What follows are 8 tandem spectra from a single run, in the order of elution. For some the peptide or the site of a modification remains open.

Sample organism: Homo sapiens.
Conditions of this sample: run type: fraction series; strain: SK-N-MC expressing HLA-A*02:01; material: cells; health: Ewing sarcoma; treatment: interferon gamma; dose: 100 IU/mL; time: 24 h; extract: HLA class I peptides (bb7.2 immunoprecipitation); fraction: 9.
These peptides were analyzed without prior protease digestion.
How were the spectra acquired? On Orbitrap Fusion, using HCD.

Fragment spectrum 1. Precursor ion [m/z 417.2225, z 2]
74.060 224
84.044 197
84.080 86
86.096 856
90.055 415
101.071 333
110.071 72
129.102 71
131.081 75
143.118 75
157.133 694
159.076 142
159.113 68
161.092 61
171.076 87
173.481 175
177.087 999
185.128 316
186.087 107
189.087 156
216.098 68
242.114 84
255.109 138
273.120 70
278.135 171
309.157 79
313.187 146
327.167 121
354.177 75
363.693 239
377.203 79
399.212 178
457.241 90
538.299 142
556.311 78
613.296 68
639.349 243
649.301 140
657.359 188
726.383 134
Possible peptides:
  ALQGSVTSA (99%)
PTMs: none
Elemental formula: C34H60N10O14
Error: +1.7 ppm
Protein: Bromodomain-containing protein 2 (BRD2, P25440)
Protein positions: 204-212
Observed mass: 832.430 Da
Assigned peaks:
74.060 224 immonium T
84.044 197 immonium Q-NH3
84.080 86 unknown
86.096 856 immonium L/I
90.055 415 y1+
101.071 333 immonium Q
110.071 72 unknown
129.102 71 unknown
131.081 75 unknown
143.118 75 unknown
157.133 694 a2+
159.076 142 y2-H2O+
159.113 68 unknown
161.092 61 int TS-CO
171.076 87 int TS-H2O
173.481 175 unknown
177.087 999 y2+
185.128 316 b2+
186.087 107 int QG
189.087 156 int TS
216.098 68 unknown
242.114 84 unknown
255.109 138 int QGS-H2O
273.120 70 int QGS
278.135 171 y3+
309.157 79 unknown
313.187 146 b3+
327.167 121 unknown
354.177 75 unknown
363.693 239 unknown
377.203 79 y4+
399.212 178 unknown
457.241 90 b5+
538.299 142 b6-H2O+
556.311 78 b6+
613.296 68 unknown
639.349 243 b7-H2O+
649.301 140 unknown
657.359 188 b7+
726.383 134 b8-H2O+

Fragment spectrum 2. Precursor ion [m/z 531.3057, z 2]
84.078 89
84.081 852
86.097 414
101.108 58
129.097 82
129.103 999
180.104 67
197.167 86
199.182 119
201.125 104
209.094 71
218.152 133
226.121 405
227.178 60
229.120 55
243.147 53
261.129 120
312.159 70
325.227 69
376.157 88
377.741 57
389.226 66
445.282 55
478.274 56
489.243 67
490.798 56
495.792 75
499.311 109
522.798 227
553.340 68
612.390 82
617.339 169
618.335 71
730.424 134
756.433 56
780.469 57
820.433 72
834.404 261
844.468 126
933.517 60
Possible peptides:
  KLM[Oxidation]LDLNKA (99%)
PTMs: oxidation on M3
Elemental formula: C46H84N12O14S
Error: +1.7 ppm
Protein: Trifunctional enzyme subunit beta, mitochondrial (HADHB, P55084)
Protein positions: 181-189
Observed mass: 1060.597 Da
Assigned peaks:
84.078 89 unknown
84.081 852 immonium K-NH3
86.097 414 immonium L/I
101.108 58 a1+
129.097 82 unknown
129.103 999 unknown
180.104 67 unknown
197.167 86 unknown
199.182 119 unknown
201.125 104 y2-NH3+
209.094 71 unknown
218.152 133 y2+
226.121 405 unknown
227.178 60 unknown
229.120 55 unknown
243.147 53 b4-NH3++
261.129 120 unknown
312.159 70 unknown
325.227 69 b3-CH4SO+
376.157 88 int M[Oxidation]LD
377.741 57 unknown
389.226 66 b3+
445.282 55 y4+
478.274 56 b8-NH3++
489.243 67 int LM[Oxidation]LD
490.798 56 unknown
495.792 75 unknown
499.311 109 parent-CH4SO++
522.798 227 parent-NH3++
553.340 68 b5-CH4SO+
612.390 82 unknown
617.339 169 b5+
618.335 71 unknown
730.424 134 b6+
756.433 56 y7-CH4SO+
780.469 57 b7-CH4SO+
820.433 72 y7+
834.404 261 unknown
844.468 126 b7+
933.517 60 y8+

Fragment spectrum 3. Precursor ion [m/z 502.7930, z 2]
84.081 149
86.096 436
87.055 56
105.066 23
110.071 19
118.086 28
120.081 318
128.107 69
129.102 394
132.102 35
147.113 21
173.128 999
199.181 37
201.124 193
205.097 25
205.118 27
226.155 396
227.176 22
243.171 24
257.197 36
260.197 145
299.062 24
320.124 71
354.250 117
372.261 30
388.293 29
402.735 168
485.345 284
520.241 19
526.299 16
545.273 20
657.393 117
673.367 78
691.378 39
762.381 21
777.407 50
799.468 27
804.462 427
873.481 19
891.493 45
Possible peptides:
  SIFGDPKKL (50%)
  SIFGDPKKI (50%)
I/L variants: identical fragment masses.
Observed mass: 1003.571 Da
Assigned peaks, assuming the first:
84.081 149 immonium K-NH3
86.096 436 immonium L/I
87.055 56 unknown
105.066 23 unknown
110.071 19 unknown
118.086 28 unknown
120.081 318 immonium F
128.107 69 unknown
129.102 394 unknown
132.102 35 y1+
147.113 21 unknown
173.128 999 a2+
199.181 37 unknown
201.124 193 b2+
205.097 25 int FG
205.118 27 unknown
226.155 396 int PK
227.176 22 unknown
243.171 24 y2-NH3+
257.197 36 int KK
260.197 145 y2+
299.062 24 unknown
320.124 71 int FGD
354.250 117 int PKK
372.261 30 unknown
388.293 29 y3+
402.735 168 y7++
485.345 284 y4+
520.241 19 b5+
526.299 16 unknown
545.273 20 unknown
657.393 117 y6+
673.367 78 unknown
691.378 39 unknown
762.381 21 unknown
777.407 50 unknown
799.468 27 unknown
804.462 427 y7+
873.481 19 b8+
891.493 45 unknown

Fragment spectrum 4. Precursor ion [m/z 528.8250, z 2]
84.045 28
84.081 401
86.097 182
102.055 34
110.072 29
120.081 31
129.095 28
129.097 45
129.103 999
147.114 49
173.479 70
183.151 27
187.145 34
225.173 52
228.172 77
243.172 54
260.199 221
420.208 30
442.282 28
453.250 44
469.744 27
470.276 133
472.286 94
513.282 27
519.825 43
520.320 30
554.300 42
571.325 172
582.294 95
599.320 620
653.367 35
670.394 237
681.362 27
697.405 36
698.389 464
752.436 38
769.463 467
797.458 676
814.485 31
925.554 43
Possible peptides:
  RIAEEVVKI (99%)
PTMs: none
Elemental formula: C47H85N13O14
Error: +1.5 ppm
Protein: Cytoplasmic dynein 2 heavy chain 1 (DYNC2H1, Q8NCM8)
Protein positions: 2959-2967
Observed mass: 1055.635 Da
Assigned peaks:
84.045 28 immonium E-H2O
84.081 401 immonium K-NH3
86.097 182 immonium L/I
102.055 34 immonium E
110.072 29 unknown
120.081 31 unknown
129.095 28 unknown
129.097 45 unknown
129.103 999 unknown
147.114 49 unknown
173.479 70 unknown
183.151 27 unknown
187.145 34 unknown
225.173 52 unknown
228.172 77 int VK
243.172 54 y2-NH3+
260.199 221 y2+
420.208 30 unknown
442.282 28 a4+
453.250 44 b4-NH3+
469.744 27 unknown
470.276 133 b4+
472.286 94 unknown
513.282 27 unknown
519.825 43 parent-H2O++
520.320 30 parent-NH3++
554.300 42 unknown
571.325 172 a5+
582.294 95 b5-NH3+
599.320 620 b5+
653.367 35 unknown
670.394 237 a6+
681.362 27 b6-NH3+
697.405 36 unknown
698.389 464 b6+
752.436 38 unknown
769.463 467 a7+
797.458 676 b7+
814.485 31 unknown
925.554 43 b8+

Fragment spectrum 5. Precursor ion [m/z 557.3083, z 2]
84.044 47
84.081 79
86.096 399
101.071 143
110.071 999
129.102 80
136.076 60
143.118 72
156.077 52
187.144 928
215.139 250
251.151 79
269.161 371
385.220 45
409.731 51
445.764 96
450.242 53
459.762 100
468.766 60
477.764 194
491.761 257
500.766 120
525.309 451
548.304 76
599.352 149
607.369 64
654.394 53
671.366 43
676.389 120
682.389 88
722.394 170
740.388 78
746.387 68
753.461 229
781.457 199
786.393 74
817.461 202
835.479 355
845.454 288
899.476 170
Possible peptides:
  TLLDRM[Oxidation]VHL (99%)
PTMs: oxidation on M6
Elemental formula: C48H84N14O14S
Error: +0.7 ppm
Protein: Negative elongation factor C/D (NELFCD, Q8IXH7)
Protein positions: 495-503
Observed mass: 1112.602 Da
Assigned peaks:
84.044 47 unknown
84.081 79 unknown
86.096 399 immonium L/I
101.071 143 unknown
110.071 999 immonium H
129.102 80 unknown
136.076 60 unknown
143.118 72 unknown
156.077 52 unknown
187.144 928 a2+
215.139 250 b2+
251.151 79 y2-H2O+
269.161 371 y2+
385.220 45 int LDR
409.731 51 unknown
445.764 96 unknown
450.242 53 y7++
459.762 100 unknown
468.766 60 unknown
477.764 194 unknown
491.761 257 b8++
500.766 120 unknown
525.309 451 parent-CH4SO++
548.304 76 parent-H2O++
599.352 149 b5+
607.369 64 y5-CH4SO+
654.394 53 unknown
671.366 43 y5+
676.389 120 unknown
682.389 88 b6-CH4SO+
722.394 170 y6-CH4SO+
740.388 78 unknown
746.387 68 b6+
753.461 229 unknown
781.457 199 b7-CH4SO+
786.393 74 y6+
817.461 202 a7+
835.479 355 y7-CH4SO+
845.454 288 b7+
899.476 170 y7+

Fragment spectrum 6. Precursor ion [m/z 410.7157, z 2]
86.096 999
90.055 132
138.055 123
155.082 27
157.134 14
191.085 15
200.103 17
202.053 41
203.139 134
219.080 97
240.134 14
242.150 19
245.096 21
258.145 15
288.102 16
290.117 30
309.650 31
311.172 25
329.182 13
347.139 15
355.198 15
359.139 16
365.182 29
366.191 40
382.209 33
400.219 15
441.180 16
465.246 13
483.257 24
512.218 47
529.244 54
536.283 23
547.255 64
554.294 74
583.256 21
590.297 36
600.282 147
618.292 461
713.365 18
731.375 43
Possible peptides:
  AM[Oxidation]ASLGALA (85%)
  MSQSLALA (10%)
Different peptides fit this precursor.
PTMs: oxidation on M2
Elemental formula: C34H61N9O12S
Error: +1.0 ppm
Protein: Translocon-associated protein subunit delta (SSR4, P51571)
Protein positions: 3-11
Observed mass: 819.417 Da
Assigned peaks, assuming the first:
86.096 999 immonium L/I
90.055 132 y1+
138.055 123 unknown
155.082 27 b2-CH4SO+
157.134 14 unknown
191.085 15 a2+
200.103 17 unknown
202.053 41 unknown
203.139 134 y2+
219.080 97 b2+
240.134 14 int SLG-H2O
242.150 19 int LGA
245.096 21 unknown
258.145 15 int SLG
288.102 16 unknown
290.117 30 b3+
309.650 31 unknown
311.172 25 unknown
329.182 13 int ASLG
347.139 15 unknown
355.198 15 unknown
359.139 16 b4-H2O+
365.182 29 unknown
366.191 40 unknown
382.209 33 unknown
400.219 15 unknown
441.180 16 unknown
465.246 13 unknown
483.257 24 b6-CH4SO+
512.218 47 unknown
529.244 54 b6-H2O+
536.283 23 unknown
547.255 64 b6+
554.294 74 b7-CH4SO+
583.256 21 unknown
590.297 36 a7+
600.282 147 b7-H2O+
618.292 461 b7+
713.365 18 b8-H2O+
731.375 43 b8+

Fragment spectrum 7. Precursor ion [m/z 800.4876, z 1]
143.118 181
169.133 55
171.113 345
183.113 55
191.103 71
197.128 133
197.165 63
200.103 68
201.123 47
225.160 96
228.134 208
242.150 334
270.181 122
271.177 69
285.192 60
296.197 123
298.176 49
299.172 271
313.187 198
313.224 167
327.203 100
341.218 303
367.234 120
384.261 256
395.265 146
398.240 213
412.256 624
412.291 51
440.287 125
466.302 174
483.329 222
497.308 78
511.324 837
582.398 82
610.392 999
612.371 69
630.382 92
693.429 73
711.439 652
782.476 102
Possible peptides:
  AVLGAVVTA (98%)
PTMs: none
Elemental formula: C36H65N9O11
Error: -0.0 ppm
Protein: HLA class I histocompatibility antigen, C alpha chain (HLA-C, P10321)
Protein positions: 322-330
Observed mass: 799.480 Da
Assigned peaks:
143.118 181 a2+
169.133 55 unknown
171.113 345 b2+
183.113 55 int VT-H2O
191.103 71 y2+
197.128 133 unknown
197.165 63 unknown
200.103 68 unknown
201.123 47 int VT
225.160 96 unknown
228.134 208 int GAV
242.150 334 int LGA
270.181 122 int VLG
271.177 69 unknown
285.192 60 unknown
296.197 123 unknown
298.176 49 unknown
299.172 271 unknown
313.187 198 unknown
313.224 167 a4+
327.203 100 int GAVV
341.218 303 b4+
367.234 120 unknown
384.261 256 a5+
395.265 146 unknown
398.240 213 unknown
412.256 624 b5+
412.291 51 unknown
440.287 125 unknown
466.302 174 unknown
483.329 222 a6+
497.308 78 unknown
511.324 837 b6+
582.398 82 a7+
610.392 999 b7+
612.371 69 y7-H2O+
630.382 92 y7+
693.429 73 b8-H2O+
711.439 652 b8+
782.476 102 parent-H2O+

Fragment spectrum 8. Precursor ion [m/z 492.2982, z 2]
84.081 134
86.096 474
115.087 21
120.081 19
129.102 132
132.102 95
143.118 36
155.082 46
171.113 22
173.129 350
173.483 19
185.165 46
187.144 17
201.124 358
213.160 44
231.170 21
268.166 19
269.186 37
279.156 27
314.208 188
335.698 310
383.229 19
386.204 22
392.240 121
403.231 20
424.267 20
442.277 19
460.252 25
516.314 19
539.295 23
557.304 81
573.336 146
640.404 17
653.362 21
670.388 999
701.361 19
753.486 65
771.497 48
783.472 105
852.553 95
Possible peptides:
  SLLPGIRDL (99%)
PTMs: none
Elemental formula: C44H78N12O13
Error: +0.7 ppm
Protein: Puromycin-sensitive aminopeptidase (NPEPPS, P55786)
Protein positions: 600-608
Observed mass: 982.582 Da
Assigned peaks:
84.081 134 unknown
86.096 474 immonium L/I
115.087 21 unknown
120.081 19 unknown
129.102 132 unknown
132.102 95 y1+
143.118 36 int GI-CO
155.082 46 int PG
171.113 22 int GI
173.129 350 a2+
173.483 19 unknown
185.165 46 unknown
187.144 17 unknown
201.124 358 b2+
213.160 44 unknown
231.170 21 unknown
268.166 19 int LPG
269.186 37 unknown
279.156 27 unknown
314.208 188 b3+
335.698 310 y6++
383.229 19 unknown
386.204 22 y3-NH3+
392.240 121 y7++
403.231 20 y3+
424.267 20 int PGIR
442.277 19 unknown
460.252 25 unknown
516.314 19 y4+
539.295 23 int PGIRD
557.304 81 unknown
573.336 146 y5+
640.404 17 unknown
653.362 21 y6-NH3+
670.388 999 y6+
701.361 19 unknown
753.486 65 unknown
771.497 48 unknown
783.472 105 y7+
852.553 95 unknown